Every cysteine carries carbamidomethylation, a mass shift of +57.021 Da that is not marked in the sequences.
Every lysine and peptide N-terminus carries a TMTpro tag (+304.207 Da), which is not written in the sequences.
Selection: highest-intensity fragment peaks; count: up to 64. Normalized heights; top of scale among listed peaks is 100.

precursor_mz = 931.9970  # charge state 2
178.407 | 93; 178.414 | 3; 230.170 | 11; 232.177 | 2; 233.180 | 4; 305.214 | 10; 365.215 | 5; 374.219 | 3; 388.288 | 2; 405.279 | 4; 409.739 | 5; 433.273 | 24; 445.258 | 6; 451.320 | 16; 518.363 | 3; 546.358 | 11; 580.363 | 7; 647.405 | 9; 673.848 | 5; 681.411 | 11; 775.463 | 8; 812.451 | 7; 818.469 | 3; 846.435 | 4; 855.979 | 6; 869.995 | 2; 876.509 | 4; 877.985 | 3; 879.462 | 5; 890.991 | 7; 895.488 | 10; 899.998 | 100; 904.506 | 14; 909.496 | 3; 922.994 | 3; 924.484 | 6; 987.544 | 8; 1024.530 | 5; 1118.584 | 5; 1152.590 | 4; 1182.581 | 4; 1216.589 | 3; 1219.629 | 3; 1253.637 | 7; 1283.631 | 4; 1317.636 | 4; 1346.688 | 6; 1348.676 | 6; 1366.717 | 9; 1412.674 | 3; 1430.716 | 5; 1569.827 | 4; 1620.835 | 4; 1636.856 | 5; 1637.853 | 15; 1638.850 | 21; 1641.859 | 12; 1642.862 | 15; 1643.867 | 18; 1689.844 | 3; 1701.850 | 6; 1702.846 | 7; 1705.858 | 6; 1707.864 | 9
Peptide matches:
1) QLTQEM(ox)MTEK (confidence 95%)
Modified residues: oxidation on M6
Precursor error: +1.1 ppm
Matched intensity: 50%
Bond coverage: 9 of 9
From protein: Kinectin (KTN1, Q86UP2)
Protein's organism: Homo sapiens
Stretches of unproven order: none
Ion assignments: 305.214 cleaved tag | 405.279 a1 | 433.273 b1 | 451.320 y1 | 518.363 a2 | 546.358 b2 | 580.363 y2 | 647.405 b3 | 681.411 y3 | 775.463 b4 | 812.451 y4 | 876.509 a5 | 895.488 y5-CH4SO | 899.998 prec-CH4SO^2 | 904.506 b5 | 922.994 prec-H2O^2 | 987.544 b6-CH4SO | 1024.530 y6-CH4SO | 1118.584 b7-CH4SO | 1152.590 y7-CH4SO | 1182.581 b7 | 1216.589 y7 | 1219.629 b8-CH4SO | 1253.637 y8-CH4SO | 1283.631 b8 | 1317.636 y8 | 1348.676 b9-CH4SO | 1366.717 y9-CH4SO | 1412.674 b9 | 1430.716 y9

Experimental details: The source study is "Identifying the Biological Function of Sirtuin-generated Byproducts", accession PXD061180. The sample comes from Homo sapiens. Sample conditions: strain: HCT116; material: cell lysate; extract: soluble fraction after 48-58 °C heat gradient; multiplexed treatments: water control, O-acetyl-ADP-ribose, ADP-ribose, nicotinamide, NAD, AMP (1 mM each). Protease used: trypsin. Precursors were fragmented using HCD; instrument: Orbitrap Fusion Lumos.